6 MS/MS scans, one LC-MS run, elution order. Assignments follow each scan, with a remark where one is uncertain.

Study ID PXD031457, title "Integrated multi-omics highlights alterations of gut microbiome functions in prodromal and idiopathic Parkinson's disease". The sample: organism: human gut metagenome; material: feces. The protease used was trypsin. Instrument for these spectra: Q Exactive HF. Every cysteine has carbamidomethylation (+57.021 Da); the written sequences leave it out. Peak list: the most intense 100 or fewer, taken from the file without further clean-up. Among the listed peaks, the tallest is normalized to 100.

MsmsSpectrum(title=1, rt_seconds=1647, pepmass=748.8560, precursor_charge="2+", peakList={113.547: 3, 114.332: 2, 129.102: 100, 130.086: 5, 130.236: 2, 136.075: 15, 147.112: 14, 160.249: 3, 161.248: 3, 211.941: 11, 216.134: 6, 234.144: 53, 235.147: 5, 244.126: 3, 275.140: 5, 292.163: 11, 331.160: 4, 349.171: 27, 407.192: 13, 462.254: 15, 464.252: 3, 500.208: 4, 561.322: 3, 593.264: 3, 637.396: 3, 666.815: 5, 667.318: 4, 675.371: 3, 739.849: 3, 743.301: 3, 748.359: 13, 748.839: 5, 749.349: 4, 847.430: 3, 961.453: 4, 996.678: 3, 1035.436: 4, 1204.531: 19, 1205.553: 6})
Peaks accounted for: 147.112 (y1 +K) | 234.144 (y2 +S) | 349.171 (y3 +D) | 462.254 (y4 +I) | 561.322 (y5 +V) | 675.371 (y6 +N) | 961.453 (y9 +NGD) | 1204.531 (y11 +DQ) | 666.815 (y12++ +K) | 292.163 (b2 +YK) | 407.192 (b3 +D) | 129.102 (y1-H2O) | 130.086 (y1-NH3) | 216.134 (y2-H2O) | 331.160 (y3-H2O) | 275.140 (b2-NH3) | 244.126 (int. KD) | 136.075 (immonium Y) | 235.147 (y2 isotope) | 667.318 (y12++ isotope)
Match: YKDQNGDNVIDSK via the M+1 peak
Certainty: strong
Other candidates: YKDQNNDGVIDSK via the M+1 peak (very weak)
Different peptides fit this precursor.
Modifications: none
Formula: C62H98N18O25
Cleavages seen: 10 of 12

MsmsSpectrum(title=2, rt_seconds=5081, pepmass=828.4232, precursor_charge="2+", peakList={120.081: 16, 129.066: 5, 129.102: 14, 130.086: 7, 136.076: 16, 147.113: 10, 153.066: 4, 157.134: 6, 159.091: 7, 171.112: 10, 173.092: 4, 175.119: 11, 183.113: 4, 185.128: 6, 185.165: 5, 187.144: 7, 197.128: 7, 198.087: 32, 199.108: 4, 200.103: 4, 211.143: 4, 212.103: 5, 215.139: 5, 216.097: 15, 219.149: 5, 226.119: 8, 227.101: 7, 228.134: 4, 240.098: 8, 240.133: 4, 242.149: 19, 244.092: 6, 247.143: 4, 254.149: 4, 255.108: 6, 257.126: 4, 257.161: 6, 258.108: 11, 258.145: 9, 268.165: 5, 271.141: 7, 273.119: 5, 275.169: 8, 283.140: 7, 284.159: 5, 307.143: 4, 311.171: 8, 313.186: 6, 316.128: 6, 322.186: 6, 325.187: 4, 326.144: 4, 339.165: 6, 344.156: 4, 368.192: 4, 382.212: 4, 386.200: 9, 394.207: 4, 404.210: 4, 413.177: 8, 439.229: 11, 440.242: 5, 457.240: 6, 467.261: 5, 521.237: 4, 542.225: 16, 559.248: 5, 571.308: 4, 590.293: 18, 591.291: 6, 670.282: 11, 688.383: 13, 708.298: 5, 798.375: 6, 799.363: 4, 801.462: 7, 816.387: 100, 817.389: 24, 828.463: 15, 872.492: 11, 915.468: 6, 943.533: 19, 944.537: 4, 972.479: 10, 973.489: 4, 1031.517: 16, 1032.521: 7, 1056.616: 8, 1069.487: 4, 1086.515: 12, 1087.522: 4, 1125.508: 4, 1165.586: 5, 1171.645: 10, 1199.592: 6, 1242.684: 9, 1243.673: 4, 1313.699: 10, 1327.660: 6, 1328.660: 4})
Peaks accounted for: 147.113 (y1 +K) | 816.387 (y6) | 972.479 (y8 +GV) | 1086.515 (y9 +N) | 1199.592 (y10 +L) | 1327.660 (y12 +GA) | 216.097 (b3 +GSA) | 386.200 (b5 +LG) | 457.240 (b6 +A) | 129.102 (y1-H2O) | 130.086 (y1-NH3) | 258.145 (y2-H2O) | 798.375 (y6-H2O) | 799.363 (y6-NH3) | 1069.487 (y9-NH3) | 198.087 (b3-H2O) | 311.171 (b4-H2O) | 368.192 (b5-H2O) | 439.229 (b6-H2O) | 242.149 (int. ALG) | 254.149 (int. GVP) | 271.141 (int. NGV) | 313.186 (int. ALGA) | 325.187 (int. VPQ) | 670.282 (int. PQWED[Methyl]) | 159.091 (immonium W) | 817.389 (y6 isotope) | 973.489 (y8 isotope) | 1087.522 (y9 isotope) | 1328.660 (y12 isotope)
Match: GSALGALNGVPQWED[Methyl]K
Certainty: moderate
Other candidates: GSALGALNGVPQWE[Methyl]DK (very weak)
Localization is not certain.

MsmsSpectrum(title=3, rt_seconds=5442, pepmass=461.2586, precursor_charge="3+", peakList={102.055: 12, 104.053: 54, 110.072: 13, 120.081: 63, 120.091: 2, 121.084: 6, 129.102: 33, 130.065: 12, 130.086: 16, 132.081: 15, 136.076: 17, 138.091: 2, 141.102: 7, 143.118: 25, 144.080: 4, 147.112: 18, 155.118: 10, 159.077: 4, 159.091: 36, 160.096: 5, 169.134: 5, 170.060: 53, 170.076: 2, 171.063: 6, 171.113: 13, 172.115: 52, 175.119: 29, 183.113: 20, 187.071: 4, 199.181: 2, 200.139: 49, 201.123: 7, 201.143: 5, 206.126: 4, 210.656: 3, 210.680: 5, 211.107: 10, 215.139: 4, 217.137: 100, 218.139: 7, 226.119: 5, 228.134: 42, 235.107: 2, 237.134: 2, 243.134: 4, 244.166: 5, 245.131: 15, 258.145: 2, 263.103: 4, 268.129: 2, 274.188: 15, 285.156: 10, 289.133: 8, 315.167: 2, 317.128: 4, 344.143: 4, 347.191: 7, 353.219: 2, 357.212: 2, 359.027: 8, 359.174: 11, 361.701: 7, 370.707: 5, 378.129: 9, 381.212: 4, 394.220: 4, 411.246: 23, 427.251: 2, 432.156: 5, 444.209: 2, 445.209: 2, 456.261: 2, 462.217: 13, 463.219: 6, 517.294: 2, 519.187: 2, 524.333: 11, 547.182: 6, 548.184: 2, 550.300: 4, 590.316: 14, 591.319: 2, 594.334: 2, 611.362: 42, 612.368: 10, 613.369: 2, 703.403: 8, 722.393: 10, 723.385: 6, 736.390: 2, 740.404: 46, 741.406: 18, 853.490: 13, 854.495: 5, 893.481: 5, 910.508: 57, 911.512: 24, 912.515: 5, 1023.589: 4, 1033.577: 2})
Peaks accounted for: 175.119 (y1 +R) | 274.188 (y2 +V) | 411.246 (y3 +H) | 206.126 (y3++) | 524.333 (y4 +L) | 611.362 (y5 +S) | 740.404 (y6 +E) | 370.707 (y6++) | 853.490 (y7 +L) | 427.251 (y7++) | 910.508 (y8 +G) | 1023.589 (y9 +L) | 245.131 (b2 +ML) | 359.174 (b3 +N) | 394.220 (y3-NH3) | 594.334 (y5-NH3) | 722.393 (y6-H2O) | 723.385 (y6-NH3) | 361.701 (y6-H2O++) | 893.481 (y8-NH3) | 217.137 (a2) | 143.118 (int. LG-CO) | 171.113 (int. LG) | 183.113 (int. SL-H2O) | 200.139 (int. LN-CO) | 201.123 (int. SL) | 215.139 (int. LE-CO) | 228.134 (int. LN) | 237.134 (int. HV) | 243.134 (int. LE) | 285.156 (int. NLG) | 102.055 (immonium E) | 104.053 (immonium M) | 110.072 (immonium H) | 201.143 (int. LN-CO isotope) | 218.139 (a2 isotope) | 612.368 (y5 isotope) | 613.369 (y5 2nd isotope) | 741.406 (y6 isotope) | 854.495 (y7 isotope) | 911.512 (y8 isotope) | 912.515 (y8 2nd isotope)
Match: MLNLGLESLHVR
Certainty: very strong
Modifications: none
Formula: C60H104N18O17S
Cleavages seen: 10 of 11
Peptide ends: one end was not made by the enzyme

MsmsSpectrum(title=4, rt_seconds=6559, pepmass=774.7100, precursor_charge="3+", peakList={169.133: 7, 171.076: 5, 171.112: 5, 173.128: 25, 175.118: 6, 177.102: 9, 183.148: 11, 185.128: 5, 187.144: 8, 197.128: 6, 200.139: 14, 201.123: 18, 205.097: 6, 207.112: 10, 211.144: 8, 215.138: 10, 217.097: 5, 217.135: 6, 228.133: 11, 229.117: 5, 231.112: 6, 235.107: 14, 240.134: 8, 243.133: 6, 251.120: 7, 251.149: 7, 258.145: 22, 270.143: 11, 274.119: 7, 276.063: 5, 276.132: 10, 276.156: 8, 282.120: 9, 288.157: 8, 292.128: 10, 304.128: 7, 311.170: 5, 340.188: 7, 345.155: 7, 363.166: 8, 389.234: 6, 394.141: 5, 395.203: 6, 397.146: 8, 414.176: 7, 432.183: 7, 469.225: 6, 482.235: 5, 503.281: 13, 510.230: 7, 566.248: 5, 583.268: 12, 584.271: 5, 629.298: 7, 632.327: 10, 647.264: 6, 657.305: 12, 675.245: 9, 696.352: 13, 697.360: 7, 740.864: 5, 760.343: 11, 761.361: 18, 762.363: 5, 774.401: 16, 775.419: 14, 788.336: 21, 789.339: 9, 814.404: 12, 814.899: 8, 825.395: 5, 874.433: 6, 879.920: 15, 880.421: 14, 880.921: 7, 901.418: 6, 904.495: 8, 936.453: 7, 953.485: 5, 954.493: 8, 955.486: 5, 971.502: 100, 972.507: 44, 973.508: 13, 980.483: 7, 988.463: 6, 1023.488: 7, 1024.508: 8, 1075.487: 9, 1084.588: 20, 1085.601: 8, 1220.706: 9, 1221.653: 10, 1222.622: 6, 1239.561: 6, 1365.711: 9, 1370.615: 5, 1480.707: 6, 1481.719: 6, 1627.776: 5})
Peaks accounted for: 276.156 (y2 +EK) | 389.234 (y3 +I) | 503.281 (y4 +N) | 632.327 (y5 +E) | 761.361 (y6 +E) | 874.433 (y7 +I) | 971.502 (y8 +P) | 1084.588 (y9 +L) | 1221.653 (y10 +H) | 1365.711 (y12 +GS) | 1480.707 (y13 +D) | 740.864 (y13++) | 1627.776 (y14 +F) | 814.404 (y14++) | 879.920 (y15++ +M) | 936.453 (y16++ +I) | 276.132 (b3 +AGF) | 363.166 (b4 +S) | 1023.488 (b19++) | 258.145 (y2-H2O) | 953.485 (y8-H2O) | 954.493 (y8-NH3) | 345.155 (b4-H2O) | 432.183 (b5-H2O) | 270.143 (int. SSI-H2O) | 274.119 (int. GFS-H2O) | 282.120 (int. GSH) | 288.157 (int. SSI) | 292.128 (int. GFS) | 340.188 (int. PIE) | 394.141 (int. MFD) | 395.203 (int. GSHL) | 397.146 (int. DGSH) | 469.225 (int. PIEE) | 583.268 (int. PIEEN) | 696.352 (int. PIEENI) | 584.271 (int. PIEEN isotope) | 697.360 (int. PIEENI isotope) | 762.363 (y6 isotope) | 814.899 (y14++ isotope) | 880.421 (y15++ isotope) | 880.921 (y15++ 2nd isotope) | 972.507 (y8 isotope) | 973.508 (y8 2nd isotope) | 1085.601 (y9 isotope) | 1481.719 (y13 isotope)
Match: AGFSSIMFDGSHLPIEENIEK via the M+1 peak
Certainty: very strong
Modifications: none
Formula: C103H157N25O34S
Cleavages seen: 16 of 20

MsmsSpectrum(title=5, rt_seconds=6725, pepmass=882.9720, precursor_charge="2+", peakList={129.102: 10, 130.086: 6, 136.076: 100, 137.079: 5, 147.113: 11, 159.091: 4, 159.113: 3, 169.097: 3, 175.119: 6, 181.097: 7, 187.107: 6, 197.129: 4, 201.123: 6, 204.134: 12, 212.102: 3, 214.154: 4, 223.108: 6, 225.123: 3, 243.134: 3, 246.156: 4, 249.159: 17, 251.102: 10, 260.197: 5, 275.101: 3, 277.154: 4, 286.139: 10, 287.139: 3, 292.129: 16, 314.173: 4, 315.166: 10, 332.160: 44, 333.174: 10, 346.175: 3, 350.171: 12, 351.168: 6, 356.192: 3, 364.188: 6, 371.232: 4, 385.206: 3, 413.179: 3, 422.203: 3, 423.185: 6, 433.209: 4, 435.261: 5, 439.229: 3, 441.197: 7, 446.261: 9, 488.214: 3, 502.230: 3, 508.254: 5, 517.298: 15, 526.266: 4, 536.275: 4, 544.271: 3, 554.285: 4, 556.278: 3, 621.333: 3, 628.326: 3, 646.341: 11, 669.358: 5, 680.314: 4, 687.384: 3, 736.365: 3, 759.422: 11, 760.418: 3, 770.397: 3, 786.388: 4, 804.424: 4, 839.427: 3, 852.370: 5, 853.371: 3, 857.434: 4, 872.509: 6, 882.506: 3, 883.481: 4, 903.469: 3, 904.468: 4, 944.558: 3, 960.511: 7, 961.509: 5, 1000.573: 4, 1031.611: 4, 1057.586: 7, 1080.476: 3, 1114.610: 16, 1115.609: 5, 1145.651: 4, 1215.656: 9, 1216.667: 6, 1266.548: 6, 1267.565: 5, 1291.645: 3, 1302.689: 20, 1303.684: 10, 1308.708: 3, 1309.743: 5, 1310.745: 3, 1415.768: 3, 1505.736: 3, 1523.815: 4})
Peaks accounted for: 147.113 (y1 +K) | 204.134 (y2 +G) | 333.174 (y3 +E) | 446.261 (y4 +I) | 517.298 (y5 +A) | 646.341 (y6 +E) | 759.422 (y7 +L) | 872.509 (y8 +L) | 1000.573 (y10 +GA) | 1057.586 (y11 +G) | 1114.610 (y12 +G) | 1215.656 (y13 +T) | 1302.689 (y14 +S) | 1415.768 (y15 +I) | 187.107 (b2 +VS) | 350.171 (b3 +Y) | 129.102 (y1-H2O) | 130.086 (y1-NH3) | 315.166 (y3-H2O) | 628.326 (y6-H2O) | 169.097 (b2-H2O) | 332.160 (b3-H2O) | 159.113 (a2) | 201.123 (int. IS) | 223.108 (int. SY-CO) | 225.123 (int. LE-H2O) | 243.134 (int. LE) | 249.159 (int. YI-CO) | 251.102 (int. SY) | 277.154 (int. YI) | 314.173 (int. LEA) | 346.175 (int. SYI-H2O) | 364.188 (int. SYI) | 136.076 (immonium Y) | 137.079 (immonium Y isotope) | 1115.609 (y12 isotope) | 1216.667 (y13 isotope) | 1303.684 (y14 isotope)
Match: VSYISTGGGALLEAIEGK
Certainty: very strong
Modifications: none
Formula: C78H129N19O27
Cleavages seen: 15 of 17
Peptide ends: one end was not made by the enzyme

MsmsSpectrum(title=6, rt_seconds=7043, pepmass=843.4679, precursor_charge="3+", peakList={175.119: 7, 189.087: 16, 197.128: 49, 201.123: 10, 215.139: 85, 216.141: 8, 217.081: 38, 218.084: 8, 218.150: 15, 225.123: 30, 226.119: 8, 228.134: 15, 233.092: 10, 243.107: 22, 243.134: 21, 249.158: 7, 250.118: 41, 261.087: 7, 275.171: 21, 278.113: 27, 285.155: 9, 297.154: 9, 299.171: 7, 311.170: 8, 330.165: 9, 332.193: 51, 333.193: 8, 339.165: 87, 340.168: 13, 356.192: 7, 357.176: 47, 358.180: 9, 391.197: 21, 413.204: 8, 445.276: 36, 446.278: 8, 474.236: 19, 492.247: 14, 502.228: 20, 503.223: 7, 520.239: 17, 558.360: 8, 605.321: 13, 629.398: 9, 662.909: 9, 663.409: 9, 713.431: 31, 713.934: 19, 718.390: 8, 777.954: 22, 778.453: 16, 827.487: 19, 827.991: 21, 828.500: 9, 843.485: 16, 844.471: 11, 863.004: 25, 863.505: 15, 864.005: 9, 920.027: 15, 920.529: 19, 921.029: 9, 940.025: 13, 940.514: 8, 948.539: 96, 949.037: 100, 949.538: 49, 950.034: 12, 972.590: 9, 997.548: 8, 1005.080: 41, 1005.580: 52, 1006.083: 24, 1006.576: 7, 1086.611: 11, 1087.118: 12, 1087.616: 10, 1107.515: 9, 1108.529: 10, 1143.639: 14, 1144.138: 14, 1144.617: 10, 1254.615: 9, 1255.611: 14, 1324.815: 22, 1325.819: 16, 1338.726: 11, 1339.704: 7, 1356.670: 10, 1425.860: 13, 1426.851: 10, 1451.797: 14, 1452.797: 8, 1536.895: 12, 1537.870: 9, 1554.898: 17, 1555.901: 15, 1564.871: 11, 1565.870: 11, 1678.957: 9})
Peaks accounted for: 218.150 (y2 +AK) | 275.171 (y3 +G) | 332.193 (y4 +G) | 445.276 (y5 +L) | 558.360 (y6 +I) | 629.398 (y7 +A) | 972.590 (y10 +PFV) | 243.134 (b2 +EI) | 201.123 (y2-NH3) | 1451.797 (y14-NH3) | 225.123 (b2-H2O) | 215.139 (a2) | 228.134 (int. LGG) | 299.171 (int. LGGA) | 216.141 (a2 isotope) | 333.193 (y4 isotope) | 446.278 (y5 isotope) | 1452.797 (y14-NH3 isotope)
Match: EIEVMGKALSNPERPFVAILGGAK via the M+2 peak
Certainty: strong
Modifications: none
Formula: C113H188N30O33S
Cleavages seen: 8 of 23